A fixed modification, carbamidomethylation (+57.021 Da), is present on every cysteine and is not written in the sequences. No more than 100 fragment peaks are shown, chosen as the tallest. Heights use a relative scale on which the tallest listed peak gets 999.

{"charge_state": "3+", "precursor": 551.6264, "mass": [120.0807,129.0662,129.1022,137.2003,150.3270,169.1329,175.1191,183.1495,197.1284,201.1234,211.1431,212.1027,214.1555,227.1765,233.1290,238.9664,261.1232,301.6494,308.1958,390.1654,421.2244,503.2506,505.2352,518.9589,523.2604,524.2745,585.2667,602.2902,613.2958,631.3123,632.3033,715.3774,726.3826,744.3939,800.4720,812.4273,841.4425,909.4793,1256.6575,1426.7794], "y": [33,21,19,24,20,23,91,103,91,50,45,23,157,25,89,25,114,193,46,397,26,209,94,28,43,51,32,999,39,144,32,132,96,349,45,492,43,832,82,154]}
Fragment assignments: y5 602.29 | y8 909.48 | y7 812.43 | int PYE 390.17 | b6 744.39 | int IPYE 503.25 | y5++ 301.65 | a2 214.16 | b5 631.31 | y6 715.38 | int PY 261.12 | int IP-CO 183.15 | b6-H2O 726.38 | y4 505.24 | y1 175.12 | int PY-CO 233.13 | int LPP 308.20 | int IP 211.14 | b7 841.44 | b5-H2O 613.30 | y5-NH3 585.27
Hits:
* QIPYELPPLPTNDR - 0.99
Formula: C75H117N19O23
Calculated monoisotopic mass: 1651.8570 Da
Error: +0.2 ppm
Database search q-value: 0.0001
Measured neutral mass: 1651.857 Da
Order not fixed by the main ion series: Q1-E5, T11-D13

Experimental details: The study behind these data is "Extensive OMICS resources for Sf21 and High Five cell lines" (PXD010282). The study covers Spodoptera frugiperda and Trichoplusia ni. Experimental condition: strain: High Five; material: cells; extract: tryptic peptides, high pH reversed-phase prefractionated; method: MaxQuant Andromeda peak list, HCD FTMS. Proteolytic enzyme: trypsin. Fragment m/z values are singly charged equivalents where a charge could be assigned, and as recorded otherwise.